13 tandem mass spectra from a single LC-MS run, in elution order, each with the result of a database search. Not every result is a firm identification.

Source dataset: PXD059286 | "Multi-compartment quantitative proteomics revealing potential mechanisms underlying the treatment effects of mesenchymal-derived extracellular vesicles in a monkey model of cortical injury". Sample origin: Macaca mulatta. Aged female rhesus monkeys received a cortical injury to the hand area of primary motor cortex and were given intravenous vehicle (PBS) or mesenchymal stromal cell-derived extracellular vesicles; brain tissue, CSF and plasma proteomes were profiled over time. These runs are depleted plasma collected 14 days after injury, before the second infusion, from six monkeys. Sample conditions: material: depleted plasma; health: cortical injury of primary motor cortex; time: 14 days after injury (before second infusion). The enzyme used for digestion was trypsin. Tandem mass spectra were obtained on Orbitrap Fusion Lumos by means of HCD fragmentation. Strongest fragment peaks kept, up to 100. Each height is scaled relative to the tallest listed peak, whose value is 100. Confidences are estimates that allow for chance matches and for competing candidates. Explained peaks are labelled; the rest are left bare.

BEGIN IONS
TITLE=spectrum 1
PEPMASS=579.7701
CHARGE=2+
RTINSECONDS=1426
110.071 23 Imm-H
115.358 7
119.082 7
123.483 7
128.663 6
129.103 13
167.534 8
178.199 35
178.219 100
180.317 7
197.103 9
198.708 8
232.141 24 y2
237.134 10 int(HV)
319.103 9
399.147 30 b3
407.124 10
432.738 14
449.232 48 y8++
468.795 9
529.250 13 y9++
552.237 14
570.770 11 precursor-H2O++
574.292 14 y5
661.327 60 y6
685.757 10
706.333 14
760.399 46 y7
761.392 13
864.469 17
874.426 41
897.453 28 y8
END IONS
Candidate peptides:
* TC(cam)HVSNLN(deam)GR, probability 0.85
* TC(cam)HVSN(deam)LNGR, probability 0.10
The peaks do not settle the modification site.
Molecular formula: C45H75N17O17S
Explained intensity: 46%
Cleavages seen: 6 of 9
Protein: Ficolin 2 (LOC100427524, A0A5F8AQE9)
Precursor neutral mass: 1157.526 Da
Order not fixed by the main ion series: N6-N8, G9-R10

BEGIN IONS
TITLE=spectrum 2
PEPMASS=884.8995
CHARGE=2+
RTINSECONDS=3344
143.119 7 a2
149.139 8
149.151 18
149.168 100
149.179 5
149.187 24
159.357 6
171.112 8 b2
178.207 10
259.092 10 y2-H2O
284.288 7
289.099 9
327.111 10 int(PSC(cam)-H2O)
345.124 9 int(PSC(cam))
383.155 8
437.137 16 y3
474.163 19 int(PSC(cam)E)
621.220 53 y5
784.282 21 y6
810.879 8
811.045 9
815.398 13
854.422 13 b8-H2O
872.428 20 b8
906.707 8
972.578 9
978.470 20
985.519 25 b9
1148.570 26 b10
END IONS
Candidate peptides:
* AVC(cam)QDGKLIYPSC(cam)EE, probability 0.90
Molecular formula: C74H117N19O27S2
Explained intensity: 48%
Cleavages seen: 5 of 14
Precursor neutral mass: 1767.784 Da
Cleavage: one end was not made by the enzyme
Order not fixed by the main ion series: A1-V2, C3-L8, P11-S12, C13-E15

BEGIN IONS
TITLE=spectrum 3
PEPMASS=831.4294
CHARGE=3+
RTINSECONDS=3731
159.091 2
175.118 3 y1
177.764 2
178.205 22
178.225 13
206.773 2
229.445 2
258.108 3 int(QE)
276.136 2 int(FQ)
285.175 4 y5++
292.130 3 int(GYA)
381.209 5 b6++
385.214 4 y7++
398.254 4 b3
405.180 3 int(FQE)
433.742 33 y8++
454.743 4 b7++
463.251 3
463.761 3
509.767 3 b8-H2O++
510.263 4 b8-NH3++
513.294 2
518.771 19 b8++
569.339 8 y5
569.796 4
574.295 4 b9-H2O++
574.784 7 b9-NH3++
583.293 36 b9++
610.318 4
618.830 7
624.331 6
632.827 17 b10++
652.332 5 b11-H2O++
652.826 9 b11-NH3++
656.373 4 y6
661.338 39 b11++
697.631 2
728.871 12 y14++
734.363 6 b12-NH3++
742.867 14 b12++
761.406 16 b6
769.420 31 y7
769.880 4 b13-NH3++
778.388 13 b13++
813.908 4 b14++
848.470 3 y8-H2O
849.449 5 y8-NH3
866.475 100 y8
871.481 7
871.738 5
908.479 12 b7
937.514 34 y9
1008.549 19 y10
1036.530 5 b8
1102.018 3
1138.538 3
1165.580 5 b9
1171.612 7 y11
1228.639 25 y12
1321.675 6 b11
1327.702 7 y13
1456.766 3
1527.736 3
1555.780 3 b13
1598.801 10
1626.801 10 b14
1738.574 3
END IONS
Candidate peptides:
* QLRPEHFQEVGYAAPP(ox)SPPLSR, probability 0.80
* LQRPEHFQEVGYAAPP(ox)SPPLSR, probability 0.05
Two adjacent residues could be the other way round.
Precursor neutral mass: 2491.266 Da

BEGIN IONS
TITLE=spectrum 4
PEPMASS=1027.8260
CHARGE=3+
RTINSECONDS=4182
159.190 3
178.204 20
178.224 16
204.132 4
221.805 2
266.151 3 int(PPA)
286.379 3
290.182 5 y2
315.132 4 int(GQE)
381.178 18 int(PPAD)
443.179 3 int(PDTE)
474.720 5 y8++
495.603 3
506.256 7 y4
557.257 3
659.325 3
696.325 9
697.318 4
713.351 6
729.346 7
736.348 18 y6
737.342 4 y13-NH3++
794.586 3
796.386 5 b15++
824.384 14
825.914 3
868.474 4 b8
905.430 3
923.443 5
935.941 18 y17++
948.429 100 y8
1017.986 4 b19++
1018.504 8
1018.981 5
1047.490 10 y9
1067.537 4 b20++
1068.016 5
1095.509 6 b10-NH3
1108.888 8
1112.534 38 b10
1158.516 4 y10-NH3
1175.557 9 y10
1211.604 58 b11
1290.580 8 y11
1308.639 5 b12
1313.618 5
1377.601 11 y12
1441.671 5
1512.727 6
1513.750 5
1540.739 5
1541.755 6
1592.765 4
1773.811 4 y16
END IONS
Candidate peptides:
* LGQEGVQREDVPPADLSDQVPDTESETR(me), probability 0.30
* LGQEGVQREDVPPADLSDQVPDTESE(me)TR, probability 0.05
* other, probability 0.65
The peaks do not settle the modification site.
Precursor neutral mass: 3080.456 Da

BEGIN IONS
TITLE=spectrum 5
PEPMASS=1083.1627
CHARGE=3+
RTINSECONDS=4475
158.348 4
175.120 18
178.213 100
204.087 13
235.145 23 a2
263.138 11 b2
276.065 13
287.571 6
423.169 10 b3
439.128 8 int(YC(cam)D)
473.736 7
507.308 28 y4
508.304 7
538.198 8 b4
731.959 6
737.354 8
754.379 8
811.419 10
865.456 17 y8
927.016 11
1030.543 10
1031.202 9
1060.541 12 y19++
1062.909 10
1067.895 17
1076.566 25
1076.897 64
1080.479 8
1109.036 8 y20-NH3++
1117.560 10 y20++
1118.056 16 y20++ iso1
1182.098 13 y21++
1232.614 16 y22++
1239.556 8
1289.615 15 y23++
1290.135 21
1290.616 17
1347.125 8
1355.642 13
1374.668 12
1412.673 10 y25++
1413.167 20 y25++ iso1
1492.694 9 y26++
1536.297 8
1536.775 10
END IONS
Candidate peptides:
* VYC(cam)DMNTENGGWTVIQNRQDGSVDFGRK as its M+1 isotope, probability 0.75
* VYC(cam)DMN(deam)TENGGWTVIQNRQDGSVDFGRK, probability 0.10
The 1 Da shift has two readings: isotope or deamidation.
Precursor neutral mass: 3246.466 Da (M+1 peak)

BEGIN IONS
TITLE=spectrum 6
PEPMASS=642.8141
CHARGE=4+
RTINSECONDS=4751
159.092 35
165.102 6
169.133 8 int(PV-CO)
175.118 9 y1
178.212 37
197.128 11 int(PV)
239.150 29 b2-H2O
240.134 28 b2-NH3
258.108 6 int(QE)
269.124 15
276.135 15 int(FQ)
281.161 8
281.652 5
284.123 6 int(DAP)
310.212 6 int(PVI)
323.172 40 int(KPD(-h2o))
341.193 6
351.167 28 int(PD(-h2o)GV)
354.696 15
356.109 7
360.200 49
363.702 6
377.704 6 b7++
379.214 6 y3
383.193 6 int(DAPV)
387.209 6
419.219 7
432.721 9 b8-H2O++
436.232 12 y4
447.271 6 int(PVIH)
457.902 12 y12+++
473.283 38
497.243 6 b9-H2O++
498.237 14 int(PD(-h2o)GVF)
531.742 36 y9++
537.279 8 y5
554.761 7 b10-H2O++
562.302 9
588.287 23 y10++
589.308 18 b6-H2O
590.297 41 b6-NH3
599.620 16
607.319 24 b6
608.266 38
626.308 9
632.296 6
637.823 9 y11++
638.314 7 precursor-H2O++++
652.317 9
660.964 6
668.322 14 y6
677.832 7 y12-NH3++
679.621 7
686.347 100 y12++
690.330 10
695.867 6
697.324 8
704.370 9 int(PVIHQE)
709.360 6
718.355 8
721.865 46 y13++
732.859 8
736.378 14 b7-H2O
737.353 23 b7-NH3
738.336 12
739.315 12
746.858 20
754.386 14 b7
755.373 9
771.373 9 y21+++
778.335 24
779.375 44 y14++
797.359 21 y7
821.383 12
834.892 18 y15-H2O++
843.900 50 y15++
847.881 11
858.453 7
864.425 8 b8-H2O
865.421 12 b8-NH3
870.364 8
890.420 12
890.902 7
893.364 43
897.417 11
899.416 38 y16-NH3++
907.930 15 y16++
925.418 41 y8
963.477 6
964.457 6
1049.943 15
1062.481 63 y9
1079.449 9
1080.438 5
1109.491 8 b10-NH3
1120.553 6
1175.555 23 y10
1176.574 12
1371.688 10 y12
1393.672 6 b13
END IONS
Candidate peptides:
* QKPD(-h2o)GVFQEDAPVIHQEMTGGFR, probability 0.85
* other, probability 0.15
Molecular formula: C113H170N32O35S
Explained intensity: 62%
Cleavages seen: 17 of 22
Precursor neutral mass: 2567.227 Da
Order not fixed by the main ion series: Q1-K2, P3-V6, G21-F22

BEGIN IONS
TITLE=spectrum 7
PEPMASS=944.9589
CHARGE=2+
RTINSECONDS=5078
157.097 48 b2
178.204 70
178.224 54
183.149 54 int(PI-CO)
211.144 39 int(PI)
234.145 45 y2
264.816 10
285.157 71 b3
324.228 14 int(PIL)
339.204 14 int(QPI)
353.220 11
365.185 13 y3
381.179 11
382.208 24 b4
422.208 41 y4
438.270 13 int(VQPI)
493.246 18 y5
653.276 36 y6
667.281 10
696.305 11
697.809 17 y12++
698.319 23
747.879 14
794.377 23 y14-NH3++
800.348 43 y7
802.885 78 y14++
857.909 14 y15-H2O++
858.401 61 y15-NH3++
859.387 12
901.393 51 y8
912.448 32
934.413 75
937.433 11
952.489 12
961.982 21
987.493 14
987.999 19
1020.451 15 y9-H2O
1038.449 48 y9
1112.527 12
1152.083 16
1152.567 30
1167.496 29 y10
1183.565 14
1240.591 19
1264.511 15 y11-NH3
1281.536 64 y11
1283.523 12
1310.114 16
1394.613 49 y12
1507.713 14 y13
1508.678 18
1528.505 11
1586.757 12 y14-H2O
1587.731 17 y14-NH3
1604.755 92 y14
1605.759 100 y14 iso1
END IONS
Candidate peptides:
* GVQPILNEHTFC(cam)AGMSK, probability 0.99
Molecular formula: C81H129N23O25S2
Explained intensity: 68%
Cleavages seen: 14 of 16
Protein: Haptoglobin (HP, H9Z8D4)
Precursor neutral mass: 1887.903 Da
Cleavage: one end was not made by the enzyme
Order not fixed by the main ion series: G1-V2, S16-K17

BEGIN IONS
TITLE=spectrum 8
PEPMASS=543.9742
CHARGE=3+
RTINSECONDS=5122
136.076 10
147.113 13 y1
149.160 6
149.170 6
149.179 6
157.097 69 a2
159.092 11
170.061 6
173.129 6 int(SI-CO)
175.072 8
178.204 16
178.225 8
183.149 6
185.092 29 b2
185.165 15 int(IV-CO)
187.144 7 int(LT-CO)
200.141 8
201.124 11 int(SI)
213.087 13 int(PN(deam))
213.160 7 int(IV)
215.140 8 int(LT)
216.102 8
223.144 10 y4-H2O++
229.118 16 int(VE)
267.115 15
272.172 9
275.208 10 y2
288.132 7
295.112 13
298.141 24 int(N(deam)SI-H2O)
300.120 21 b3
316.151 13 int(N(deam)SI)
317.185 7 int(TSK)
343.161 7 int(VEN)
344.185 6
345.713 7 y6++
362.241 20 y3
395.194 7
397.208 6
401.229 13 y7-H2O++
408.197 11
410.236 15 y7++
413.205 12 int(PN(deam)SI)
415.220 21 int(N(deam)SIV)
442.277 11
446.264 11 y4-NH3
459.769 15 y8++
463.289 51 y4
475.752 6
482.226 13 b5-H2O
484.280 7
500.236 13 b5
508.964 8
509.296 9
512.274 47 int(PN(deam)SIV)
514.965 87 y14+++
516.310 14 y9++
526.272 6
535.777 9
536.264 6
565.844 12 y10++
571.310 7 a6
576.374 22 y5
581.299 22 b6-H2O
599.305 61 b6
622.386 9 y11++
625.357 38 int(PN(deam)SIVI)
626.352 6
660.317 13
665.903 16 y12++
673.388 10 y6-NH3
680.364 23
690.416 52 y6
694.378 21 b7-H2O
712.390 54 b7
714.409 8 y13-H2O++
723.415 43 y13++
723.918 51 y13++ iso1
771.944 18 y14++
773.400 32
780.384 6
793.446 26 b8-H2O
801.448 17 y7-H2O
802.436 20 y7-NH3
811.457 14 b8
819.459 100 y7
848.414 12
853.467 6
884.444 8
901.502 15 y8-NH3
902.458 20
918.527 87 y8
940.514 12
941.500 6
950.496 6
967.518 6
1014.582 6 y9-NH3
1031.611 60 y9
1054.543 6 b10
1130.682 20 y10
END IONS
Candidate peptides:
* SPN(deam)SIVIVENLTSKK, probability 0.99
Molecular formula: C71H124N18O25
Explained intensity: 79%
Cleavages seen: 14 of 14
Precursor neutral mass: 1628.901 Da
Order not fixed by the main ion series: none

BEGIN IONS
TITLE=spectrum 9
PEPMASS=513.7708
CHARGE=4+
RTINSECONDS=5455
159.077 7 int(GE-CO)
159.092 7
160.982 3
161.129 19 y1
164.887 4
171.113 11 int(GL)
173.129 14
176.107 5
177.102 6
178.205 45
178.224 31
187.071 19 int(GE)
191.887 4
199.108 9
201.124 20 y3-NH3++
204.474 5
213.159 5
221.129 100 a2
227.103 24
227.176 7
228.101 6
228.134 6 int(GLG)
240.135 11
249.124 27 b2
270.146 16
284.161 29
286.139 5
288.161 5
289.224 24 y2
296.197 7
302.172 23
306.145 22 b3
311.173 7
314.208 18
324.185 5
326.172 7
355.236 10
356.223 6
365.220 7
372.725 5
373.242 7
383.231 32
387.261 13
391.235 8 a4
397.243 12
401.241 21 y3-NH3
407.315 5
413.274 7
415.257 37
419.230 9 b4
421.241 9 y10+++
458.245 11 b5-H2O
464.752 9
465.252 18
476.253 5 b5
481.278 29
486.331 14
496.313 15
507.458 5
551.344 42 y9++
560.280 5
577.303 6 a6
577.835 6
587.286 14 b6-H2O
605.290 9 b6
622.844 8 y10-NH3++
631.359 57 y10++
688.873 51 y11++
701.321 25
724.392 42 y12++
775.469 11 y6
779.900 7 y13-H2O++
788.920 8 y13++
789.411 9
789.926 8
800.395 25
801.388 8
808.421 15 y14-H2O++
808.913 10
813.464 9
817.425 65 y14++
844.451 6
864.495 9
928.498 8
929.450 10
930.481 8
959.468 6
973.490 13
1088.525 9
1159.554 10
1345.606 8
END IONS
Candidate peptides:
* TFGLGEADC(cam)GLRPLFEKK(me), probability 0.45
* TFGLGEADC(cam)GLRPLFEK(me)K, probability 0.40
* other, probability 0.15
The peaks do not settle the modification site.
Precursor neutral mass: 2051.054 Da

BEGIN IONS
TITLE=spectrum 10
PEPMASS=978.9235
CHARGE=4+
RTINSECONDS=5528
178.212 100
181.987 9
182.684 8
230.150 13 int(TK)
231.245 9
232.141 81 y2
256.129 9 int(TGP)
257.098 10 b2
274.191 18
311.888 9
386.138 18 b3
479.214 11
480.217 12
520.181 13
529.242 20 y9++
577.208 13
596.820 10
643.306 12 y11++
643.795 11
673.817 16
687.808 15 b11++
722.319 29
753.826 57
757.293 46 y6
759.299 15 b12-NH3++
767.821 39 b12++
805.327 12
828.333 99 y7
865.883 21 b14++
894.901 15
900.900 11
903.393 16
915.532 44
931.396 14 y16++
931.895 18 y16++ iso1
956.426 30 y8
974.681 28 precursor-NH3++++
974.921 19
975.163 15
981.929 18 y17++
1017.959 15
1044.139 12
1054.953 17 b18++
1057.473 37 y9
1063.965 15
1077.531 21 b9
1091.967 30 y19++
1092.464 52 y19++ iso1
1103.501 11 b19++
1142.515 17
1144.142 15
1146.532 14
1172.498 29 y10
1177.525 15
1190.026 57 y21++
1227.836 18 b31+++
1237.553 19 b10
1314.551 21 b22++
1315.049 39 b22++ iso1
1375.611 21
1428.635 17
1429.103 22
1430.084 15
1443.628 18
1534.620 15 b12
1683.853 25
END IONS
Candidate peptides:
* C(pyrocam)LEVEGHRLC(cam)HC(cam)PVGYTGPFC(cam)DLDTKASC(cam)YDGR, probability 0.75
* other, probability 0.25
Precursor neutral mass: 3911.665 Da

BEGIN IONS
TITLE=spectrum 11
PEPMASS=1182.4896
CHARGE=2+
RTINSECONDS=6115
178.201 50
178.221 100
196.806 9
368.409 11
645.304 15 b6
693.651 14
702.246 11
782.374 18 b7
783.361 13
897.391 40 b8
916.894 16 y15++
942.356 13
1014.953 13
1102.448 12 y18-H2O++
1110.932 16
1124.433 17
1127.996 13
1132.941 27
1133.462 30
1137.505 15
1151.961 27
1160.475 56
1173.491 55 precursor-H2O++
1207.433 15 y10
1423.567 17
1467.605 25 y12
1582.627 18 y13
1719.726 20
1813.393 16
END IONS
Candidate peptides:
* AAC(cam)TQLHDFLQEYGTQGC(cam)QV plus a calcium ion in place of two protons (+37.947 Da), site not determined, probability 0.40
* other, probability 0.60
Precursor neutral mass: 2362.965 Da

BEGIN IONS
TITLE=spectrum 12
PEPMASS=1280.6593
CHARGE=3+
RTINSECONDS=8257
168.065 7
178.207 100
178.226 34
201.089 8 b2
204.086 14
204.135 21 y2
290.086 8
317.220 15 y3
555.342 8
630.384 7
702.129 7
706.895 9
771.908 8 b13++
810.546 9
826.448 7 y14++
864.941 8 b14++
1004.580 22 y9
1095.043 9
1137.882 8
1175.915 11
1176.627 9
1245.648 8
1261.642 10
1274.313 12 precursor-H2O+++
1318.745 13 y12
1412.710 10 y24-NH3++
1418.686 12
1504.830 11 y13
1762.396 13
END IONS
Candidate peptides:
* EALKLEEGKHYLMWGLSSDFWGEKPNLSYIIGK as its M+1 isotope, probability 0.90
Molecular formula: C179H268N42O50S
Explained intensity: 32%
Cleavages seen: 9 of 32
Precursor neutral mass: 3838.956 Da (M+1 peak)
Order not fixed by the main ion series: E1-A2, L3-M13, G15-D19, G22-K24, P25-I30, G32-K33

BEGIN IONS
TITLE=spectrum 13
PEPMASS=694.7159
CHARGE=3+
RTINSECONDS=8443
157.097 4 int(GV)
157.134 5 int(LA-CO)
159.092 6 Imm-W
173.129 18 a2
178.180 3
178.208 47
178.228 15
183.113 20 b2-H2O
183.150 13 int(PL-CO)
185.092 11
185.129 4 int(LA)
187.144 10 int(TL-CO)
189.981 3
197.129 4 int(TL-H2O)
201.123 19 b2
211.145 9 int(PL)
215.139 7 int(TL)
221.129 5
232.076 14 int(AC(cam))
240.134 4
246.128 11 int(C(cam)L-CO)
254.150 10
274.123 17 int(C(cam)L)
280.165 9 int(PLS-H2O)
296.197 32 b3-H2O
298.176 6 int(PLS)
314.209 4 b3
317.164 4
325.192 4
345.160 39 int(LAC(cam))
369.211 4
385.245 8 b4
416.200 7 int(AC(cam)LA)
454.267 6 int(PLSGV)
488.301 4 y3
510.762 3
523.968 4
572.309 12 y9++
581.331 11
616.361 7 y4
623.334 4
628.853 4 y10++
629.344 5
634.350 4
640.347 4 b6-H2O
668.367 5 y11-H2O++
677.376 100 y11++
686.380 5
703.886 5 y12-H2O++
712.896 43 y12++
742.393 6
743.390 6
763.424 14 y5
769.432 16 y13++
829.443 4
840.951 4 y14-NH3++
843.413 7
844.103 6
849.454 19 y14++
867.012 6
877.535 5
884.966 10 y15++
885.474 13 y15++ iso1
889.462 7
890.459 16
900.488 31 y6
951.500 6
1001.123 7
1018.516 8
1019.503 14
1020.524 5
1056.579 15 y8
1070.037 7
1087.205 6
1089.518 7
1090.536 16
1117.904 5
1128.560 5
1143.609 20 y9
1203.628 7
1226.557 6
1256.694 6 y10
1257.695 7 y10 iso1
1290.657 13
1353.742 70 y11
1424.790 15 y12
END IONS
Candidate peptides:
* VTLAC(cam)LAPLSGVHFQLWR(me), probability 0.85
* other, probability 0.15
Molecular formula: C97H152N26O23S
Explained intensity: 68%
Cleavages seen: 13 of 17
Precursor neutral mass: 2081.126 Da
Order not fixed by the main ion series: V1-T2, G11-V12, L16-R18